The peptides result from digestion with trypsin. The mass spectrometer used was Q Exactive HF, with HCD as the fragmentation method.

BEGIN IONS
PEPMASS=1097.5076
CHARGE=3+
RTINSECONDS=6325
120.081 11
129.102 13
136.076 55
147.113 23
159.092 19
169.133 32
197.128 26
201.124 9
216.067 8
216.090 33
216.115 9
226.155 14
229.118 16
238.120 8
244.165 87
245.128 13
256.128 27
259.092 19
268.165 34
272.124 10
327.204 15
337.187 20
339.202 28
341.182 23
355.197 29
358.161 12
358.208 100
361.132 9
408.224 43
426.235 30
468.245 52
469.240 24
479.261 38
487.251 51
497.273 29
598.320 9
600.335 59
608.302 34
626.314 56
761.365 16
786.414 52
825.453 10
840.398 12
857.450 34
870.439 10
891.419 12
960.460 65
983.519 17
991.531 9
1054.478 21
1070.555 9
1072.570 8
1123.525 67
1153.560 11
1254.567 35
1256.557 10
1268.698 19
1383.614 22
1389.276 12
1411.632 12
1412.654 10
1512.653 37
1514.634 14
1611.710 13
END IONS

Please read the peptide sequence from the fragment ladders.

The precursor is at m/z 1097.5076, its charge is 3+, and its neutral mass is 3289.501 Da.

y ions read from the C-terminal end; the starting point is water plus a proton (19.018):
y1 147.113: +128.095 = K
y2 244.165: +97.052 = P
y3 358.208: +114.043 = N
y4 487.251: +129.043 = E
y5 600.335: +113.084 = L/I
y6 786.414: +186.079 = W
y7 857.450: +71.036 = A
y8 960.460: +103.010 = C
y9 1123.525: +163.065 = Y
y10 1254.567: +131.042 = M
y11 1383.614: +129.047 = E
y12 1512.653: +129.039 = E
y13 1611.710: +99.057 = V
Delta mass, final y ion to intact peptide (MH+): 1678.80 = a gap that this step does not resolve

From a start of one proton (1.007), the b ions read from the N-terminal end:
b 256.128: +255.121 = a gap that this step does not resolve
b 355.197: +99.069 = V
b 426.235: +71.038 = A
b 497.273: +71.038 = A
b 626.314: +129.041 = E
b 870.439: +244.125 = a mass that would fit F + P, or L/I + M
b 983.519: +113.080 = L/I
b 1070.555: +87.036 = S

From b 1070.555, y 1611.710 and the neutral mass: 609.25 = a gap that this step does not resolve

So far the sequence reads {255.121}VAAE{244.125}LS{609.25}VEEMYCAWLENPK, with masses in place of the unread parts. L stands for leucine or isoleucine, which have the same mass.

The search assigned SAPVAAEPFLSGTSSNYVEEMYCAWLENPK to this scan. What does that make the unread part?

255.121: SAP, 255.122 by calculation
244.125: PF, 244.121 by calculation
609.25: GTSSNY, 609.239 by calculation
Peptide mass: 3289.495 Da (calculated).

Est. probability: 99%
Ions assigned: imm F 120.081, y1-H2O 129.102, imm Y 136.076, y1 147.113, imm W 159.092, internal PV-CO 169.133, internal PV 197.128, internal LS 201.124, y2-H2O 226.155, internal VE 229.118, b3-H2O 238.120, y2 244.165, internal PF 245.128, b3 256.128, internal EE 259.092, internal APV 268.165, internal AAE 272.124, a4 327.204, b4-H2O 337.187, internal APVA 339.202, y3-NH3 341.182, b4 355.197, internal VEE 358.161, y3 358.208, internal CAW 361.132, b5-H2O 408.224, b5 426.235, internal PVAAE 468.245, y4-H2O 469.240, b6-H2O 479.261, y4 487.251, b6 497.273, a7 598.320, y5 600.335, b7-H2O 608.302, b7 626.314, y6 786.414, y7 857.450, b9 870.439, y8 960.460, b10 983.519, b11 1070.555, y9 1123.525, y10 1254.567, y11 1383.614, y12 1512.653, y13 1611.710